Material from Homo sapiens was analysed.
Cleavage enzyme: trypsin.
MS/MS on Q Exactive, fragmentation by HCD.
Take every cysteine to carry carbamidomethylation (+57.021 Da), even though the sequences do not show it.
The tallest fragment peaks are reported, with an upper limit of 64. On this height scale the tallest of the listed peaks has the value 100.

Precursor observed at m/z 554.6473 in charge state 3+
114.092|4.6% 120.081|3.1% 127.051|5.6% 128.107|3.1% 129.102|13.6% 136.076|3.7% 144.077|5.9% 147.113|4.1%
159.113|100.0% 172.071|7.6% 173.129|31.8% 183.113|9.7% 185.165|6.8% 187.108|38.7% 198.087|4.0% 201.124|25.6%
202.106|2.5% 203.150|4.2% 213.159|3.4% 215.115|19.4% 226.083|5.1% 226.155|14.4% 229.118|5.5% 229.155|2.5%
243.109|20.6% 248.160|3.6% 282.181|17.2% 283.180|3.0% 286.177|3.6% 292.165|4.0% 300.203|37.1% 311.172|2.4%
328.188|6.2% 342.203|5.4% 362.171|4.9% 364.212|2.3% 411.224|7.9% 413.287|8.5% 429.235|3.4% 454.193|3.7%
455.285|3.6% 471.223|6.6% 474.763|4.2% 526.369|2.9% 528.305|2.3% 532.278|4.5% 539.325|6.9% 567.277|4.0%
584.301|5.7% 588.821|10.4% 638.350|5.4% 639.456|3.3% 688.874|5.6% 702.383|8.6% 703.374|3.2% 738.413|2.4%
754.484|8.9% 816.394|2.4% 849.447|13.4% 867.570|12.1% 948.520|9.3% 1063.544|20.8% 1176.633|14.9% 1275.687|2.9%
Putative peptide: SVVTVIDVFYKYTK
Estimated probability: 0.99
Other candidates: none close
Modifications: none
Formula: C80H124N16O22
Precursor error: +7.5 ppm
Intensity explained: 62%
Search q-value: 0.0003
From protein: Filaggrin-2 (FLG2, Q5D862)
Position in protein: 7-20
Organism: Homo sapiens
Explained peaks: y_1 147.113, y_2 248.160, y_3 411.224, y_4 539.325, y_5 702.383, y_6 849.447, y_7 948.520, y_7²⁺ 474.763, y_8 1063.544, y_8²⁺ 532.278, y_9 1176.633, y_9²⁺ 588.821, y_10 1275.687, y_10²⁺ 638.350, y_11²⁺ 688.874, y_12²⁺ 738.413, b_2 187.108, b_3 286.177, y_1-H2O 129.102, a_2 159.113, int VT-CO 173.129, int VT-H2O 183.113, int VI-CO 185.165, int VT 201.124, int VI 213.159, int ID 229.118, int YK 292.165, int VID 328.188, int DVF 362.171, int TVID 429.235, immonium F 120.081, immonium Y 136.076